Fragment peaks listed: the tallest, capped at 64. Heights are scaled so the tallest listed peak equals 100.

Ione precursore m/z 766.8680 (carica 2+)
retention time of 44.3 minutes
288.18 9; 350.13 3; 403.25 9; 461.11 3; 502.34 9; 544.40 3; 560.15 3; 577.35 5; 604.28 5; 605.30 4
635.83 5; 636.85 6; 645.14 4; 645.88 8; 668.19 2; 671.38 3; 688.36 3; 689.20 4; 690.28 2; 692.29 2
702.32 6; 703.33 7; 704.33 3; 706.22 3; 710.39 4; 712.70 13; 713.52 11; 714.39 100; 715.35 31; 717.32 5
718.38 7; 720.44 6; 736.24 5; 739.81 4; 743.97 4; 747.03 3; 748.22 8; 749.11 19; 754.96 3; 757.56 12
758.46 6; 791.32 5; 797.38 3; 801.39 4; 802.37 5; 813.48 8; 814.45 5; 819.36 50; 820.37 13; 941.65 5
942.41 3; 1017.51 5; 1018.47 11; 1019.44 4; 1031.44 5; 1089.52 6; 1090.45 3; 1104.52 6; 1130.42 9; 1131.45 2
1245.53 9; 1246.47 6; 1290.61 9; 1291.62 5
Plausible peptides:
1. IEGEM(diox)QVPDVDIR (fairly confident, 90%)
Chemical formula: C63H105N17O25S; Theoretical neutral mass: 1531.7188 Da; Share of listed intensity explained: 64%; Backbone bonds with an ion: 9 of 12; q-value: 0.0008; From protein: Neuroblast differentiation-associated protein AHNAK (AHNAK, Q09666); Position in protein: 1092-1104; Taxon: Homo sapiens; Precursor neutral mass: 1531.721 Da; Residues whose order the peaks leave open: G3-E4, P8-D9, I12-R13
Assigned peaks:
288.18 9 (y2); 350.13 3 (?); 403.25 9 (y3); 461.11 3 (?); 502.34 9 (y4); 544.40 3 (?); 560.15 3 (?); 577.35 5 (?); 604.28 5 (?); 605.30 4 (?)
635.83 5 (?); 636.85 6 (?); 645.14 4 (?); 645.88 8 (y11++); 668.19 2 (?); 671.38 3 (?); 688.36 3 (?); 689.20 4 (?); 690.28 2 (?); 692.29 2 (a6)
702.32 6 (b6-H2O); 703.33 7 (b6-NH3); 704.33 3 (b6-NH3 isotope); 706.22 3 (?); 710.39 4 (y12++); 712.70 13 (?); 713.52 11 (?); 714.39 100 (y6); 715.35 31 (y6 isotope); 717.32 5 (?)
718.38 7 (?); 720.44 6 (b6); 736.24 5 (?); 739.81 4 (?); 743.97 4 (?); 747.03 3 (?); 748.22 8 (?); 749.11 19 (?); 754.96 3 (?); 757.56 12 (?)
758.46 6 (?); 791.32 5 (a7); 797.38 3 (?); 801.39 4 (b7-H2O); 802.37 5 (b7-NH3); 813.48 8 (y7); 814.45 5 (y7 isotope); 819.36 50 (b7); 820.37 13 (b7 isotope); 941.65 5 (y8)
942.41 3 (?); 1017.51 5 (?); 1018.47 11 (?); 1019.44 4 (?); 1031.44 5 (b9); 1089.52 6 (?); 1090.45 3 (?); 1104.52 6 (y9); 1130.42 9 (b10); 1131.45 2 (b10 isotope)
1245.53 9 (b11); 1246.47 6 (b11 isotope); 1290.61 9 (y11); 1291.62 5 (y11 isotope)

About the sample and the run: Recorded for this sample: organism: Homo sapiens; material: carotid artery tissue extracellular vesicles. Enzyme used for proteolysis: trypsin. Mass spectrometer Orbitrap Fusion Lumos, fragmentation CID. Low-resolution MS/MS; allow 0.5 m/z on fragment masses.